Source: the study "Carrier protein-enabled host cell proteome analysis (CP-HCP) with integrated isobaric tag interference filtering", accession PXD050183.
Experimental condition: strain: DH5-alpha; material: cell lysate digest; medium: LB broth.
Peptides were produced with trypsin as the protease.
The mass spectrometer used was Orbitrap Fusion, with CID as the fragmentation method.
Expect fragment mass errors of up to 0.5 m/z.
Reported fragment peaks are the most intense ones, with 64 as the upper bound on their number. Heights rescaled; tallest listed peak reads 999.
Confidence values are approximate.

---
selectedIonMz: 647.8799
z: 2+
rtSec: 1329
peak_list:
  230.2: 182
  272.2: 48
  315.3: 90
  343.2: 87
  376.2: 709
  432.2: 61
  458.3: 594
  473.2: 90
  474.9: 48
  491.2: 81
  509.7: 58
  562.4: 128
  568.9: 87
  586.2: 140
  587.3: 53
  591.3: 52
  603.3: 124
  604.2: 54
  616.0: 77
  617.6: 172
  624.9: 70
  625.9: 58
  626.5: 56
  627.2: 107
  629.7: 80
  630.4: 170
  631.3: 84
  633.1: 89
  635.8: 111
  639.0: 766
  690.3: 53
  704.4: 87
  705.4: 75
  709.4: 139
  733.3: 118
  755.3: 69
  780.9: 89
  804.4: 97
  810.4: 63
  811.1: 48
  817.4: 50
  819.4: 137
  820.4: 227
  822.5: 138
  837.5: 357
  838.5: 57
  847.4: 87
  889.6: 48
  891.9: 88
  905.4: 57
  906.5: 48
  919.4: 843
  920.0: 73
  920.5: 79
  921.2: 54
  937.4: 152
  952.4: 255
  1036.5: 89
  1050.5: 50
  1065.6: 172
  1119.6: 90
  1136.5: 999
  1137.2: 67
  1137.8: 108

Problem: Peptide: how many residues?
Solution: 7 residues long.

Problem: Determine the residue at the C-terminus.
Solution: Lysine, symbol K.

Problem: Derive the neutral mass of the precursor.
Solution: In daltons, 1293.745, from (m/z − 1.00728) × 2.

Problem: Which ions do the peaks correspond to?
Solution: 315.3 a1, 343.2 b1, 376.2 y1, 458.3 b2, 473.2 y2-H2O, 491.2 y2, 562.4 y3, 586.2 b3, 587.3 b3 M+1, 639.0 parent-H2O^2, 709.4 y4, 733.3 b4, 804.4 b5, 819.4 y5-H2O, 820.4 y5-NH3, 837.5 y5, 838.5 y5 M+1, 919.4 b6, 952.4 y6

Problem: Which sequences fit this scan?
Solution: (+229.16)-LDQFADK(+229.16) (prob. 99%)

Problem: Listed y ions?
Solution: y1, y2, y3, y4, y5 and y6.